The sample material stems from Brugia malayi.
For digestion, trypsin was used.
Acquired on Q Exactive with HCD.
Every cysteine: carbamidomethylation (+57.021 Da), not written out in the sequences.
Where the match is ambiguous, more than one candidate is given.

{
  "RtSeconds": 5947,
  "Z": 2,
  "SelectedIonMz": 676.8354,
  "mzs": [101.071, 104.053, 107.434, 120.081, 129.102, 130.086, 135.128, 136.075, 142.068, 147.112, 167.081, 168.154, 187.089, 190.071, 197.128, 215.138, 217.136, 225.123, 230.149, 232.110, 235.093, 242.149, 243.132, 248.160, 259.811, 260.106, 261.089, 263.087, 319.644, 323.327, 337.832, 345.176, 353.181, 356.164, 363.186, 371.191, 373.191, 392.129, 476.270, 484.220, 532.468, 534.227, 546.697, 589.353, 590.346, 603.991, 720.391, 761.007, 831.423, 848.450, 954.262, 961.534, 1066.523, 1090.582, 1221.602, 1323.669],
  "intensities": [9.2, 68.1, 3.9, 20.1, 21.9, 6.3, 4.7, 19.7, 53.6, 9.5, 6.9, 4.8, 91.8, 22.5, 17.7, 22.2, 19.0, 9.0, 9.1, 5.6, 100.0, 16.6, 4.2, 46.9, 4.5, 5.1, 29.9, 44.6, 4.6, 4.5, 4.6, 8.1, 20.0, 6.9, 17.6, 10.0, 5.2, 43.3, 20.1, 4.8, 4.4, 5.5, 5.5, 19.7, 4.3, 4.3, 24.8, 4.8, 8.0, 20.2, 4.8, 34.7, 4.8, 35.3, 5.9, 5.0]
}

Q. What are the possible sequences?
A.
- MMELQMLLDTK [0.99]

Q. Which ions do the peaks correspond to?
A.
y1: 147.11
y2: 248.16
y3: 363.19
y4: 476.27
y5: 589.35
y6: 720.39
y7: 848.45
y8: 961.53
y9: 1090.58
b2: 263.09
b3: 392.13
y1-H2O: 129.10
y1-NH3: 130.09
y2-H2O: 230.15
y3-H2O: 345.18
y7-NH3: 831.42
a2: 235.09
internal EL-CO: 215.14
internal EL-H2O: 225.12
internal QM-CO: 232.11
internal LQ: 242.15
internal EL: 243.13
internal QM: 260.11
internal ME: 261.09
internal ELQ-H2O: 353.18
internal ELQ: 371.19
internal LQM: 373.19
Imm-Q: 101.07
Imm-M: 104.05

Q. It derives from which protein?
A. Uncharacterized protein (Bm12386, A0A4E9F1V6), residues 1115 to 1125; the same sequence is also encoded elsewhere (other genes: 1).

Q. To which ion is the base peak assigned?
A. At m/z 235.093 the ion is a2, which denotes the first 2 residues (MM), charge 1+, minus CO.

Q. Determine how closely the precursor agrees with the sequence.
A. m/z calculated: 676.8348. Resulting error: +0.9 ppm.

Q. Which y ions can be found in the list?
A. y1, y2, y3, y4, y5, y6, y7, y8 and y9.